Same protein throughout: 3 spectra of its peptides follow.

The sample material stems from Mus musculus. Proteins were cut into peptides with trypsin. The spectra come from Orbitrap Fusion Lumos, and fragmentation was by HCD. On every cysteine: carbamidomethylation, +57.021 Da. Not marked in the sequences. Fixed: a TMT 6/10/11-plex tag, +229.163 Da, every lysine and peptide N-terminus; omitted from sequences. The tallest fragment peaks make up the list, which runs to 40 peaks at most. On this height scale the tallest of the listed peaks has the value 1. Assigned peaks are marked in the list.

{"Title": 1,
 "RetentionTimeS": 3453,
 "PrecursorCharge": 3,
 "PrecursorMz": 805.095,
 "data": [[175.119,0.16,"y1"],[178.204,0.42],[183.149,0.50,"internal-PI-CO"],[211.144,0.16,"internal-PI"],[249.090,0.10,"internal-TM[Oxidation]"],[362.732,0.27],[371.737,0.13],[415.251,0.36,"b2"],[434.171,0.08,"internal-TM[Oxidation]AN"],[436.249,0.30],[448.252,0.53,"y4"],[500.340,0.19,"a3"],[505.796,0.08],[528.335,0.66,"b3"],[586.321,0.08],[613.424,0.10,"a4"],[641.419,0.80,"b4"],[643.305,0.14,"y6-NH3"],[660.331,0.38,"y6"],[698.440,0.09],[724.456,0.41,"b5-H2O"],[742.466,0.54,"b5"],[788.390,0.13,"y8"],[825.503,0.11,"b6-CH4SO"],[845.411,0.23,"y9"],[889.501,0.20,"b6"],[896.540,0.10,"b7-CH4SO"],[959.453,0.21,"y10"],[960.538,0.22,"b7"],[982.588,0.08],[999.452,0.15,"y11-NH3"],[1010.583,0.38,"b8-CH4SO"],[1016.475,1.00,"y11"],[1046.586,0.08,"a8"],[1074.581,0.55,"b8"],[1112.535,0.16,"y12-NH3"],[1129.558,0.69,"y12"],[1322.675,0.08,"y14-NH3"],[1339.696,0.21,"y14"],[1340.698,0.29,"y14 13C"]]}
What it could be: {"GQILTM[Oxidation]ANPIIGNGGAPDTTAR": "99%"}

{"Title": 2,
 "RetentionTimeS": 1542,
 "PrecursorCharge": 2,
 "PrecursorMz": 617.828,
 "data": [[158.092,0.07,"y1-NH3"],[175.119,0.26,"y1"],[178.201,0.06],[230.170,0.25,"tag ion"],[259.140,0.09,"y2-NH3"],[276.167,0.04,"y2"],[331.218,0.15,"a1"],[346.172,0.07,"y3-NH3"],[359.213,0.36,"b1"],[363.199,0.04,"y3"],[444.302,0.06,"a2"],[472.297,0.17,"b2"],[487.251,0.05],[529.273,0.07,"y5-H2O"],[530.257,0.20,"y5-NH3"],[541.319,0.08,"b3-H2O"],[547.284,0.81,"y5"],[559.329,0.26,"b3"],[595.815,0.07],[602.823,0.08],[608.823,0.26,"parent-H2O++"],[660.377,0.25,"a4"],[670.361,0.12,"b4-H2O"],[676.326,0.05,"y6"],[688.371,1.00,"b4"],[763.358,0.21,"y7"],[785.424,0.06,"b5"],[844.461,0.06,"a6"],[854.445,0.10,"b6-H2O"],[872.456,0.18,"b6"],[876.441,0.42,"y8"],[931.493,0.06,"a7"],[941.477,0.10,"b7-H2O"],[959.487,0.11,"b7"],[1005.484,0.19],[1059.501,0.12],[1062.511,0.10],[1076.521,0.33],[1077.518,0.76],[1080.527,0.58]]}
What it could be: {"ELSEPSSTR": "99%"}

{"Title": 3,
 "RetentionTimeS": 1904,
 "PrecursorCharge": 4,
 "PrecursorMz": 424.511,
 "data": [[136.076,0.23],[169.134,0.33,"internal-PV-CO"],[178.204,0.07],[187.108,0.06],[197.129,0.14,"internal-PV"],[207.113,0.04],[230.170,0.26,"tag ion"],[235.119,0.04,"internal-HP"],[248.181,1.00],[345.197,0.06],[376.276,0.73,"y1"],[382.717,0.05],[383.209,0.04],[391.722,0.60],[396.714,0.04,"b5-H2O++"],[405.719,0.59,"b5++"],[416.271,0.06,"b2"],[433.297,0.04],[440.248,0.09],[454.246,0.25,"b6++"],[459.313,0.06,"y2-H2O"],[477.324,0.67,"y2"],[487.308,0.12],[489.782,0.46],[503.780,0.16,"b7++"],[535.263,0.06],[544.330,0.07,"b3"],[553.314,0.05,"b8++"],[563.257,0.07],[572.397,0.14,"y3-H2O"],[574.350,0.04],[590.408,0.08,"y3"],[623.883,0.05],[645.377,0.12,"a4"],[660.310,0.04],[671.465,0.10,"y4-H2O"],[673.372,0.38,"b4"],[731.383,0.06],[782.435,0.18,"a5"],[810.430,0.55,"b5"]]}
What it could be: {"VSQEHPVVLTK": "99%"}

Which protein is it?
Carbamoyl-phosphate synthase [ammonia], mitochondrial (Cps1, Q8C196).

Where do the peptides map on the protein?
GQILTMANPIIGNGGAPDTTAR (91-112), ELSEPSSTR (842-850), VSQEHPVVLTK (1158-1168).

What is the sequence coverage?
The protein has 1500 residues and they cover 42 of them (3%).